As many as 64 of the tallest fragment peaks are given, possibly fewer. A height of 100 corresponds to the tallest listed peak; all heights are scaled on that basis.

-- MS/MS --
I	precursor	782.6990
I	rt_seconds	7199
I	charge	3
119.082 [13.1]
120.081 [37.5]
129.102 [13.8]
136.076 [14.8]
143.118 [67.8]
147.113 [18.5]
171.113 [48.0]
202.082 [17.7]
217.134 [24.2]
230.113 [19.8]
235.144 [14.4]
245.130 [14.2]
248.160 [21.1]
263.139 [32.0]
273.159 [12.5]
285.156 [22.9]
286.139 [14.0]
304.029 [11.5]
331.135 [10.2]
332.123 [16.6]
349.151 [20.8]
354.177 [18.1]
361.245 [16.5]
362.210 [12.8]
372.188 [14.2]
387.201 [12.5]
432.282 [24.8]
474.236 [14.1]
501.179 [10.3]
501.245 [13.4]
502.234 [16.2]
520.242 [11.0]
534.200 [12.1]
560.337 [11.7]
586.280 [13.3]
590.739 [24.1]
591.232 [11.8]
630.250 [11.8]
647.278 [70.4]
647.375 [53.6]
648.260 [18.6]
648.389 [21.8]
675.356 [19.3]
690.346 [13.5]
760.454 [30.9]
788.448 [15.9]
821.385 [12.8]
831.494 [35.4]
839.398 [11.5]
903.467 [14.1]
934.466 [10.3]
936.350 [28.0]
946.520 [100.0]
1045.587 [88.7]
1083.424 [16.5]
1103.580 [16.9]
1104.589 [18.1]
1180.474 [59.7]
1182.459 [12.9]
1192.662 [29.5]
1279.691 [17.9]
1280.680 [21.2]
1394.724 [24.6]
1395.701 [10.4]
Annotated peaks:
y1 +K	147.113
y5	647.278
y7 +C(+57.02)E	936.350
y8 +F	1083.424
y9 +P	1180.474
y9^2+	590.739
b2 +TQ	230.113
b7	839.398
y1-H2O	129.102
y3-H2O	372.188
y5-NH3	630.250
b6-H2O	690.346
b7-H2O	821.385
b8-H2O	934.466
EPC(+57.02)N internal	501.179
PFC(+57.02)E internal	534.200
F immonium	120.081
Y immonium	136.076
Leading candidate: TQTTLYMLLTPFC(+57.02)EPC(+57.02)NEK [90%]
PTMs: carbamidomethylation on C13 and carbamidomethylation on C16
Formula: C102H160N24O33S3
Bonds covered: 7 of 18
Measured neutral mass: 2345.075 Da

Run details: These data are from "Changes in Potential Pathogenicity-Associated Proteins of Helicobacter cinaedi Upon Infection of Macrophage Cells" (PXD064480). Species sampled: Helicobacter cinaedi CCUG 18818 = ATCC BAA-847. The sample: strain: ATCC BAA-847. The proteins were cleaved with trypsin. Measured on Q Exactive HF.